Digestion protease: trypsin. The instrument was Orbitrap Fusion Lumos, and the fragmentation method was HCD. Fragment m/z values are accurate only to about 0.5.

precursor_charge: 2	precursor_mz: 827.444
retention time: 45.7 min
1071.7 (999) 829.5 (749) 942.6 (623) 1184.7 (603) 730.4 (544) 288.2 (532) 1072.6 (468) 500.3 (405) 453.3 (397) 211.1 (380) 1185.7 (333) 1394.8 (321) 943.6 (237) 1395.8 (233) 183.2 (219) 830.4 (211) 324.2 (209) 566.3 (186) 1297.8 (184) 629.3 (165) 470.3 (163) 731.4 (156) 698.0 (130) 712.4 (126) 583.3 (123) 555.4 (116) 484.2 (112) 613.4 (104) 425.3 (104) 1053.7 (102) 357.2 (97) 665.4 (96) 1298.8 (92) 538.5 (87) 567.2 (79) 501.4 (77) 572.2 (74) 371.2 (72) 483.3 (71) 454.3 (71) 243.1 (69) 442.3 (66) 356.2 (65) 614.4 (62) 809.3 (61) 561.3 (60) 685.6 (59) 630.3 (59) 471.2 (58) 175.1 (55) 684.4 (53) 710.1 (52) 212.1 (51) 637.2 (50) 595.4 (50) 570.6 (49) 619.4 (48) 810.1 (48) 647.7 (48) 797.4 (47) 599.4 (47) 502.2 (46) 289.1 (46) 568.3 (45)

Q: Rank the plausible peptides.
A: CGVPLIEIVTEPDLR, 99%

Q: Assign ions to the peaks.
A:
1071.7	y(9)
829.5	y(7)
942.6	y(8)
1184.7	y(10)
730.4	y(6)
288.2	y(2)
1072.6	y(9) 13C
500.3	y(4)
1185.7	y(10) 13C
1394.8	y(12)
943.6	y(8) 13C
1395.8	y(12) 13C
830.4	y(7) 13C
566.3	b(6)-NH3
1297.8	y(11)
629.3	y(5)
470.3	b(5)
731.4	y(6) 13C
698.0	y(12)(2+)
712.4	b(7)
583.3	b(6)
555.4	a(6)
1053.7	y(9)-H2O
357.2	b(4)
1298.8	y(11) 13C
567.2	b(6)-NH3 13C
501.4	y(4) 13C
483.3	y(4)-NH3
442.3	a(5)
630.3	y(5) 13C
471.2	b(5) 13C
175.1	y(1)
684.4	a(7)